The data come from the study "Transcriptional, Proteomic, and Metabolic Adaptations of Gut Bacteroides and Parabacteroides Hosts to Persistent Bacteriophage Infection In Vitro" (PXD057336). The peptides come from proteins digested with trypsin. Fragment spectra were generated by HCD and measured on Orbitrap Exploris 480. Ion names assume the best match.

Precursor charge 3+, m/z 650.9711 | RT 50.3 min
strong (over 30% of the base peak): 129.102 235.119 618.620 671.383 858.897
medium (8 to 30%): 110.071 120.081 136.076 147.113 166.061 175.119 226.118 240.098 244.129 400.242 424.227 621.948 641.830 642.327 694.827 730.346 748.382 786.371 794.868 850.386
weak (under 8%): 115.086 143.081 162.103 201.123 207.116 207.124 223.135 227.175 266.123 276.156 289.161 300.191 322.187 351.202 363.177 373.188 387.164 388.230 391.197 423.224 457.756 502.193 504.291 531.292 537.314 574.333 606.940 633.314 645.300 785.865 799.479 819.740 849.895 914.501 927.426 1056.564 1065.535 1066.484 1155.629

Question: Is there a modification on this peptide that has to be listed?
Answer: Yes, the peptide has carbamidomethylation on C10.

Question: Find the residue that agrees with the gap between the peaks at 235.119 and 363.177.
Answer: The residue matching the gap of 128.058 is glutamine (Q), residue mass 128.059.

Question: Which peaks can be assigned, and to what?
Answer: {"858.897": "y14++", "235.119": "b2", "618.620": "y15+++", "794.868": "y13++", "850.386": "y14-NH3++", "730.346": "y12++", "110.071": "immonium H", "694.827": "y11++", "175.119": "y1", "786.371": "y6-NH3", "849.895": "y14-H2O++", "645.300": "precursor-NH3+++", "207.124": "a2", "223.135": "y3++", "289.161": "y2", "363.177": "b3", "927.426": "y15++", "785.865": "y13-H2O++"}

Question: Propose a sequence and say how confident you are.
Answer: PHQEAPTNIC[+57.0215]WGDRNR
Reliability: 99%
Also possible: none found